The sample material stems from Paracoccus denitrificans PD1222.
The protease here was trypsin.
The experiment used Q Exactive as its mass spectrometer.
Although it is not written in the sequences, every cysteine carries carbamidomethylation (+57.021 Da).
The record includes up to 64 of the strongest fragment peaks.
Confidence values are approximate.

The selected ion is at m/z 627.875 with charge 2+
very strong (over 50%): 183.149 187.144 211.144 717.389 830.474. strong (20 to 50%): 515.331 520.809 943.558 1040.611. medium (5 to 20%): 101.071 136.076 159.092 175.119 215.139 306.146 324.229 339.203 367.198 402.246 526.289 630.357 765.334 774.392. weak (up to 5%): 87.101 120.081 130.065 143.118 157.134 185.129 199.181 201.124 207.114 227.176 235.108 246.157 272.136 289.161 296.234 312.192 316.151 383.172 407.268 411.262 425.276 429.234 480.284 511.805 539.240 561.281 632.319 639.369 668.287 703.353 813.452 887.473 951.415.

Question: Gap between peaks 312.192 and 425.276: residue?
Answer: Taking the difference yields 113.084, in agreement with leucine or isoleucine (L/I), residue mass 113.084.

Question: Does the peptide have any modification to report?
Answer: None to report.

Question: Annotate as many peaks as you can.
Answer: 175.12 (y1+); 183.15 (int LP-CO); 187.14 (a2+); 199.18 (int LI-CO); 201.12 (int IS); 211.14 (int LP); 215.14 (b2+); 227.18 (int LI); 272.14 (y2-NH3+); 289.16 (y2+); 312.19 (b3+); 316.15 (int ISD); 324.23 (int LPL); 402.25 (y3+); 407.27 (b4-H2O+); 411.26 (int PLIS); 425.28 (b4+); 429.23 (int LISD); 511.81 (y9-H2O++); 515.33 (y4+); 520.81 (y9++); 526.29 (int PLISD); 630.36 (y5+); 639.37 (int PLISDI); 717.39 (y6+); 813.45 (y7-NH3+); 830.47 (y7+); 943.56 (y8+); 1040.61 (y9+)

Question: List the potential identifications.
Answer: TLPLISDILNR
Posterior probability: 99%
Other candidates: none

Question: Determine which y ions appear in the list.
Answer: y1, y2, y3, y4, y5, y6, y7, y8 and y9.